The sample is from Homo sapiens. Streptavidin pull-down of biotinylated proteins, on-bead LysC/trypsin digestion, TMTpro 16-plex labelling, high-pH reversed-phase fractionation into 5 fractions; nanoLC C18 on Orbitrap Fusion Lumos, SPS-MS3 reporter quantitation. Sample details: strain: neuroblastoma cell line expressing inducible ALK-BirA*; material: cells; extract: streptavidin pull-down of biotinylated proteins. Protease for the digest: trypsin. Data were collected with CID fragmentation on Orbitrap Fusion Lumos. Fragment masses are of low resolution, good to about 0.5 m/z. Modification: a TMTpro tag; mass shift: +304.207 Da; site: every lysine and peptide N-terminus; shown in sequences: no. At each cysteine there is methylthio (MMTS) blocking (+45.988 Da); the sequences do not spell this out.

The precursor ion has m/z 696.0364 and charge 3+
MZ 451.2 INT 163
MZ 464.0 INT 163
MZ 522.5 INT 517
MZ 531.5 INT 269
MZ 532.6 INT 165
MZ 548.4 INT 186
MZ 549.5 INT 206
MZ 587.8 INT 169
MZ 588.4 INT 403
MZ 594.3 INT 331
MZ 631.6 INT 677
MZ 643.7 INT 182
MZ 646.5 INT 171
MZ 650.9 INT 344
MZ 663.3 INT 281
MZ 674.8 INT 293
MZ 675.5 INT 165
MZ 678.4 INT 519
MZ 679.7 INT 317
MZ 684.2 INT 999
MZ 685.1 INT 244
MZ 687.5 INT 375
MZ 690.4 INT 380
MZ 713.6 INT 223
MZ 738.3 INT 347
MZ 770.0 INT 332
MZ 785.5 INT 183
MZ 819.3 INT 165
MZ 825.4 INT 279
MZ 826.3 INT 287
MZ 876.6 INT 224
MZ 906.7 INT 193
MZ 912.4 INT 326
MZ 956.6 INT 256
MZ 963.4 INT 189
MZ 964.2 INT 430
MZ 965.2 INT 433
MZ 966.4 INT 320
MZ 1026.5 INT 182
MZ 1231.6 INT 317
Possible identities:
1. SSPVVSTVLSGSSGSSSTR (0.60)
Observed mass: 2085.087 Da
Fragment annotation: {"451.2": "a2", "531.5": "b8^2+", "548.4": "a3", "587.8": "b9^2+", "594.3": "y6", "631.6": "b10^2+", "650.9": "b11-H2O^2+", "663.3": "y7-H2O", "675.5": "b4", "690.4": "prec-H2O^3+", "819.3": "b15^2+", "825.4": "y9", "912.4": "y10", "956.6": "b18^2+"}